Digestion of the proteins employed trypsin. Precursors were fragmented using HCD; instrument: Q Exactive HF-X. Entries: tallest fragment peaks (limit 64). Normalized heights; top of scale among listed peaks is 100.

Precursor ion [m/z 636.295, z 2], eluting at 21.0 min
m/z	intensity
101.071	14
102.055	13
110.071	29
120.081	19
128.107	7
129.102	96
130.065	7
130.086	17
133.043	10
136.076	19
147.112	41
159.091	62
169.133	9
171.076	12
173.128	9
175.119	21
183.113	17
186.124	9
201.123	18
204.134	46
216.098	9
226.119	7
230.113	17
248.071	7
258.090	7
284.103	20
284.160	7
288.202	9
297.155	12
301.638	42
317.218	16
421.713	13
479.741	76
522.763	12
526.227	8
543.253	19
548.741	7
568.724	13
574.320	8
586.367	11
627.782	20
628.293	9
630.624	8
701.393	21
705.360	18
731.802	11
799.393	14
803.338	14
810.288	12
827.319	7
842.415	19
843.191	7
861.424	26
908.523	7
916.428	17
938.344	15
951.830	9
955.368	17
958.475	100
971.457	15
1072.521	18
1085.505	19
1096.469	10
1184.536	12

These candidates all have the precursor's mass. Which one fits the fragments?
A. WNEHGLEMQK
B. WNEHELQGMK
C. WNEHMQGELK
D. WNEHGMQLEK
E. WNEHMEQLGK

WNEHMEQLGK (E). b and y ions matched to peaks: 7 for A, 7 for B, 8 for C, 7 for D and 12 for E.

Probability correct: 0.99
Annotation:
129.102 → y1-H2O
159.091 → imm W
204.134 → y2
147.112 → y1
110.071 → imm H
627.782 → prec-NH3^2+
284.103 → b2-NH3
543.253 → y9^2+
1085.505 → y9
842.415 → y7
705.360 → y6
130.086 → y1-NH3
955.368 → b7
317.218 → y3
938.344 → b7-NH3
971.457 → y8
101.071 → imm Q
421.713 → y7^2+
102.055 → imm E
810.288 → b6-NH3
186.124 → y2-H2O
574.320 → y5
827.319 → b6